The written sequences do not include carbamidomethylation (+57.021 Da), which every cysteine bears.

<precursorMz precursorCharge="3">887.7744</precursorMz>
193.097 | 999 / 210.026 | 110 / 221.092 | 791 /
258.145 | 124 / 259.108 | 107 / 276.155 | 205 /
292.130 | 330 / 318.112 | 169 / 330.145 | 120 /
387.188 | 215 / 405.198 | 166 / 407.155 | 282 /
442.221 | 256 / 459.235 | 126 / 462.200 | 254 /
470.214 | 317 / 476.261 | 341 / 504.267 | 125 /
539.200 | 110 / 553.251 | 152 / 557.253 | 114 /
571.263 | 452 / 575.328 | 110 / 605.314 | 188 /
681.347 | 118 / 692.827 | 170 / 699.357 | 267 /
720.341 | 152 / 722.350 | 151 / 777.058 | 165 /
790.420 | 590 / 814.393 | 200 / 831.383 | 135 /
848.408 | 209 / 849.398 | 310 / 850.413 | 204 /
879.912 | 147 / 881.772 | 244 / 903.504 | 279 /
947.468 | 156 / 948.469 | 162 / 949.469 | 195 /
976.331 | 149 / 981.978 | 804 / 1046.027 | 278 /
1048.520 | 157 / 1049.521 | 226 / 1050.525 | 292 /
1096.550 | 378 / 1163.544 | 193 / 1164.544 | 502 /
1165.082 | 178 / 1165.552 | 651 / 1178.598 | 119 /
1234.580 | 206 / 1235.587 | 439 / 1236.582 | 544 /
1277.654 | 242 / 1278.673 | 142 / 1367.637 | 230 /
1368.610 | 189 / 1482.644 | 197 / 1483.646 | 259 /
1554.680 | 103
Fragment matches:
476.261  y4
575.328  y5
790.420  y8
903.504  y9
1178.598  y12
981.978  y19++
1046.027  y20++
1096.550  y21++
1165.082  y22++
777.058  y22+++
470.214  b4
571.263  b5
699.357  b6
692.827  b12++
814.393  b15++
879.912  b16++
459.235  y4-NH3
553.251  b5-H2O
681.347  b6-H2O
1235.587  b24-NH3++
442.221  a4
881.772  precursor-H2O+++
258.145  int. LGS
What it could be:
1. FGQHTKPMGREDVGSMLGSAVPFGR: good, 90%
Formula: C115H181N35O34S2 | Monoisotopic mass: 2660.2952 Da | Precursor mass error: +2.3 ppm | Intensity explained: 38% | Bond coverage: 11 of 24 | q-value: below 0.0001 | Species: Leishmania tarentolae | Observed mass: 2660.301 Da
Likely co-fragmented peptide: GYADMADTVQDTVEEK (2+, m/z 886.39): b2 221.092, y2 276.155, b3 292.130, y3 405.198, b4 407.155, y4 504.267, y5 605.314, y6 720.341, y8 947.468, y9 1048.520, y10 1163.544, y11 1234.580

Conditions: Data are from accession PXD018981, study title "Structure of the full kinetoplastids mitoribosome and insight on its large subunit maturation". Organisms in this study: Leishmania tarentolae and Trypanosoma cruzi cruzi. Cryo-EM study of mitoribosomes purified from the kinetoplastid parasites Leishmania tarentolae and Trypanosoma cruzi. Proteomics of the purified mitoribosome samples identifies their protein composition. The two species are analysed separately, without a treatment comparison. Cleavage enzyme: trypsin. The mass spectrometer used was Q Exactive, with HCD as the fragmentation method.